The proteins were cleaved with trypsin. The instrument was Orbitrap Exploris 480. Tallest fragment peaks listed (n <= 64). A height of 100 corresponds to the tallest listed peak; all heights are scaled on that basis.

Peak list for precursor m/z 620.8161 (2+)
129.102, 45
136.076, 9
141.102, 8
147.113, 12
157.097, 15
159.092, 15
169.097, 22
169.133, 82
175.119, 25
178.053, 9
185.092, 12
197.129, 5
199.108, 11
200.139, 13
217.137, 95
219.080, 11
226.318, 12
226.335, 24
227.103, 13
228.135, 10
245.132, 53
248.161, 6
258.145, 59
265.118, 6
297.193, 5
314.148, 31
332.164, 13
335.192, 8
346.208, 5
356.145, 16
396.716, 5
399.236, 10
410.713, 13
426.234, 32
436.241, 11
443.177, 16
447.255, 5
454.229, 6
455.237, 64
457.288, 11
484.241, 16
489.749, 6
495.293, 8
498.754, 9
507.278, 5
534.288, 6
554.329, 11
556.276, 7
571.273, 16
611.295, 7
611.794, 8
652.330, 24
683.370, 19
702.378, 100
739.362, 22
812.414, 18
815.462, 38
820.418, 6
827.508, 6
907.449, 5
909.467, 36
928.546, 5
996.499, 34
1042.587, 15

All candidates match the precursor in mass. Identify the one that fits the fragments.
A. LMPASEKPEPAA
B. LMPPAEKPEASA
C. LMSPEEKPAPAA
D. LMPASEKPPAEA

C fits best. Ion matches (b and y): 5 for A, 3 for B, 11 for C and 4 for D.

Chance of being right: 0.99
Peak annotations:
258.145	y(3)+
426.234	y(5)+
554.329	y(6)+
683.370	y(7)+
812.414	y(8)+
909.467	y(9)+
455.237	y(9)++
996.499	y(10)+
498.754	y(10)++
245.132	b(2)+
332.164	b(3)+
489.749	y(10)-H2O++
217.137	a(2)+
297.193	int. KPA
356.145	int. PEE
443.177	int. SPEE
484.241	int. PEEK
652.330	int. PEEKPA